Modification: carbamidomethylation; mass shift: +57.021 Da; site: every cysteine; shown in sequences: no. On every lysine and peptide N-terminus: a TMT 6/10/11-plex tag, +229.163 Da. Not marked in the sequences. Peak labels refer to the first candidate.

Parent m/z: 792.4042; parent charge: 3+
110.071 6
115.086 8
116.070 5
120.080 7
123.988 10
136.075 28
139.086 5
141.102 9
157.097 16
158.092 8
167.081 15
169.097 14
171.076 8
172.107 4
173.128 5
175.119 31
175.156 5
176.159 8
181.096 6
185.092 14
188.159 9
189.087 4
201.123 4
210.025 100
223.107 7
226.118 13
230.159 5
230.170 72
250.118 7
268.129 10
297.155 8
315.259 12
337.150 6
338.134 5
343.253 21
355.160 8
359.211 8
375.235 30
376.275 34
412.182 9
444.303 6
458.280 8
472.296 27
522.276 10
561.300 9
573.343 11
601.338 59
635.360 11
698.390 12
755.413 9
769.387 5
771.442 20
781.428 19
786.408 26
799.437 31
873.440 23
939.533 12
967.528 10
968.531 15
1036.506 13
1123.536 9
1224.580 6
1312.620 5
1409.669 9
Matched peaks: y1 at 175.119; y3 at 375.235; y5 at 561.300; y7 at 786.408; y8 at 873.440; y9 at 1036.506; y10 at 1123.536; y11 at 1224.580; b1 at 343.253; b2 at 472.296; b3 at 601.338; b4 at 698.390; b5 at 799.437; b7 at 967.528; y1-NH3 at 158.092; y7-NH3 at 769.387; b5-H2O at 781.428; a1 at 315.259; a2 at 444.303; a3 at 573.343; a5 at 771.442; a7 at 939.533; int(PA-CO) at 141.102; int(PS-CO) at 157.097; int(PS-H2O) at 167.081; int(PA) at 169.097; int(ST-H2O) at 171.076; int(SL-CO) at 173.128; int(PS) at 185.092; int(ST) at 189.087; int(SL) at 201.123; int(PQ) at 226.118; int(PQA) at 297.155; int(SYS) at 338.134; int(PQAD) at 412.182; imm(Y) at 136.075; cleaved tag at 230.170
Call: LEEPTPAPSTSYSPQADSLR
Est. probability: 0.99
Molecular formula: C100[13C]4H164N25[15N]O37; Error: +2.2 ppm; Cleavages seen: 14 of 19; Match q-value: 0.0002; Protein match: Tight junction protein 1 (TJP1, Q07157); Protein positions: 956-975; Species: Homo sapiens; Measured neutral mass: 2374.191 Da

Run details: The sample material stems from Homo sapiens. Sample details: strain: KKU-213; material: biliary tract cancer cells; extract: whole proteome. Cleaved with trypsin. Recorded on Q Exactive.